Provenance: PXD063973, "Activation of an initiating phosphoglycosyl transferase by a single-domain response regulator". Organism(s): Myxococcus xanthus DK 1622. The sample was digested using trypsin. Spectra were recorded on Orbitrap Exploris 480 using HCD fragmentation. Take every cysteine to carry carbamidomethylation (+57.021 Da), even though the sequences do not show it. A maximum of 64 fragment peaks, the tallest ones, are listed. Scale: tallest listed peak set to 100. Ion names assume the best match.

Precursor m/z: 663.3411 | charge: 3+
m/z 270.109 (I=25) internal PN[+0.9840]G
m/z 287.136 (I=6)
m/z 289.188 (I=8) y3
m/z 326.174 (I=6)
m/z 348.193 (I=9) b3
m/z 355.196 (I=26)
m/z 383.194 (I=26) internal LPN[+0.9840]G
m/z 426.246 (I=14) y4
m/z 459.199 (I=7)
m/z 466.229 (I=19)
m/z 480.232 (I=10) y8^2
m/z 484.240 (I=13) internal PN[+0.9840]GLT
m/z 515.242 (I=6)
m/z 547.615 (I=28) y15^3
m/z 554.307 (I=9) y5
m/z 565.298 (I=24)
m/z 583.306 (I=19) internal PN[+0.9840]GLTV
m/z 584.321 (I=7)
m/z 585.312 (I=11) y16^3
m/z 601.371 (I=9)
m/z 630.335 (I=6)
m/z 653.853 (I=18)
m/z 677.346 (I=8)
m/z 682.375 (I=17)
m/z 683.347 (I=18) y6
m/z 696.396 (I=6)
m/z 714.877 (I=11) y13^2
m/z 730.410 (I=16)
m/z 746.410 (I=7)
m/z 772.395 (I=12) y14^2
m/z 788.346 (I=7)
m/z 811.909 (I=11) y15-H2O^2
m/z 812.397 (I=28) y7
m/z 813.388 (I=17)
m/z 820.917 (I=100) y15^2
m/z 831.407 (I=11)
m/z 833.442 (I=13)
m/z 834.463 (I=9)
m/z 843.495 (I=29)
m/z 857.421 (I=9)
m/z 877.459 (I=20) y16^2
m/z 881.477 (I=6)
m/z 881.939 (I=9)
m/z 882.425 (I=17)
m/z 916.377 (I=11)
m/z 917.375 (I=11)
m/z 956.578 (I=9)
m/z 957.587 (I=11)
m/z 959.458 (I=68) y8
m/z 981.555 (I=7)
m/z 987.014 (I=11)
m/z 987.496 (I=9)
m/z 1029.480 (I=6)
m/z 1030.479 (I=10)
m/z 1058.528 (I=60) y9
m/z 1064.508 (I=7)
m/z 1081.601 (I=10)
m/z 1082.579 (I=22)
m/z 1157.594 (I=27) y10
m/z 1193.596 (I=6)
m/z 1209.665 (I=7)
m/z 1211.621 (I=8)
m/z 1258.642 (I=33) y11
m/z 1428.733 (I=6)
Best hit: YALPN[+0.9840]GLTVVFEEQHAAK, confident, 99%
Chemical formula: C91H138N22O28 | Mass error: -1.8 ppm | Intensity explained: 55% | Backbone bonds with an ion: 13 of 17 | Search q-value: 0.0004 | From protein: Peptidase, M16 (Pitrilysin) family (MXAN_1141, Q1DD72) | Position in protein: 72-89